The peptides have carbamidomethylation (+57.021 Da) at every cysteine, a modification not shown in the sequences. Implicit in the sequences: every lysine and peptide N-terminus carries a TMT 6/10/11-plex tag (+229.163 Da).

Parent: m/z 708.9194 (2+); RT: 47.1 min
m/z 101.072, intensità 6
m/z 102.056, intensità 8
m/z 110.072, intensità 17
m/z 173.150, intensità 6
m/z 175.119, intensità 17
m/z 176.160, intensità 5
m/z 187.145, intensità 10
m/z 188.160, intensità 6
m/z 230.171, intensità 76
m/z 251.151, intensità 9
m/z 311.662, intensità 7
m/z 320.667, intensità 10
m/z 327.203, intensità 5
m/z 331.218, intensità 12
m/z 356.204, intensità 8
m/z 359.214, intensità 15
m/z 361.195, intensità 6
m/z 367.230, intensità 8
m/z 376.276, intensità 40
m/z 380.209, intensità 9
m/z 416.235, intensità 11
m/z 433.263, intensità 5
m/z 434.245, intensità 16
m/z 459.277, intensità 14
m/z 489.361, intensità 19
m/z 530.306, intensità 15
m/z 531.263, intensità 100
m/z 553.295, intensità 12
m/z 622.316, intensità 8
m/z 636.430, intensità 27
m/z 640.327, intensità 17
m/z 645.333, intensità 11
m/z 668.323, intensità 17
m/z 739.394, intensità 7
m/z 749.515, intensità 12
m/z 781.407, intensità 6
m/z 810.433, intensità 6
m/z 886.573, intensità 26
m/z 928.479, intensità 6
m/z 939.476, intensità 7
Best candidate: EGN[Deamidated]HLFLK (firm)
Mods: deamidation on N3
Chemical formula: C60[13C]8H107N13[15N]2O17
Theoretical neutral mass: 1415.8178 Da
Explained intensity: 67%
Bonds covered: 7 of 7
Order taken from the database: none
Marked peaks: 376.276 [y1], 489.361 [y2], 636.430 [y3], 749.515 [y4], 886.573 [y5], 359.214 [b1], 416.235 [b2], 531.263 [b3], 668.323 [b4], 781.407 [b5], 928.479 [b6], 331.218 [a1], 640.327 [a4], 251.151 [int HL], 102.056 [imm E], 110.072 [imm H], 230.171 [cleaved tag]

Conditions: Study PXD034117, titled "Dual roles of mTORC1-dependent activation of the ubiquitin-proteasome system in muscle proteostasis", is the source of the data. This one is from Mus musculus. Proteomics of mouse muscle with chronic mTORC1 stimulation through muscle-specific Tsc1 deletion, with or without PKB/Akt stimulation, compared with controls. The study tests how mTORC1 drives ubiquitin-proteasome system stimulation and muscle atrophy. Experimental condition: material: skeletal muscle. For digestion, trypsin was used. Instrument for these spectra: Q Exactive HF.